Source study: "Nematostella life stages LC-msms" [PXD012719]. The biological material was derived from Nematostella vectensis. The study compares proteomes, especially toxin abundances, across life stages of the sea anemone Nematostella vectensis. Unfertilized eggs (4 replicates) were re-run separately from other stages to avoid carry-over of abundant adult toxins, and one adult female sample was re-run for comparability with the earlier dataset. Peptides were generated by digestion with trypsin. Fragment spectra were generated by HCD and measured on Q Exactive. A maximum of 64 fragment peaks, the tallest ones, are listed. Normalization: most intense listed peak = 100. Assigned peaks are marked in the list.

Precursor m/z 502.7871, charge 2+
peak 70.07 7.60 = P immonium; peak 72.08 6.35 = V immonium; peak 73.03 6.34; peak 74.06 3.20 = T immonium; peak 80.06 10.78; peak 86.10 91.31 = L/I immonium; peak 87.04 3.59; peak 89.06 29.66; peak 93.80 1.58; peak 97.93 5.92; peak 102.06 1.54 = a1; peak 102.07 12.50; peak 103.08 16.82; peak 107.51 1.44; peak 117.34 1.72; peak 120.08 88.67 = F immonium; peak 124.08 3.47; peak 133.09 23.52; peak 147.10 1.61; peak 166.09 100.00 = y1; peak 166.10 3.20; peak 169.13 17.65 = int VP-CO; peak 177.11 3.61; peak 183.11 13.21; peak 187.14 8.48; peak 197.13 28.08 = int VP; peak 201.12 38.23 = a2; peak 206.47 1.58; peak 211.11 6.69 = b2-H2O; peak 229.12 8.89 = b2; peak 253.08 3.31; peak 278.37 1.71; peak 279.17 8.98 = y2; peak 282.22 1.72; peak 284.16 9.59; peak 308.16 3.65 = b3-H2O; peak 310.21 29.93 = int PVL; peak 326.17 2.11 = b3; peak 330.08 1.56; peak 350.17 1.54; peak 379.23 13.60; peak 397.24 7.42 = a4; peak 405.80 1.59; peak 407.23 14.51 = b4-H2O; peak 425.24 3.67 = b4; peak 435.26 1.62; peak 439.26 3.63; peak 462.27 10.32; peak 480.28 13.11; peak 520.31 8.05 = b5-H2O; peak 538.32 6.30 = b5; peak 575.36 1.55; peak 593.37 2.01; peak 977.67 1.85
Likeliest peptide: EVPVLSTLF, secure, 99%
Modified residues: none | Matched intensity: 69% | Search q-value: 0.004 | From protein: Vitellogenin (NEMVEDRAFT_v1g205229, A7S177) | Protein positions: 1094-1102 | Peptide ends: one end was not made by the enzyme | Order not shown by the fragments: E1-V2, S6-T7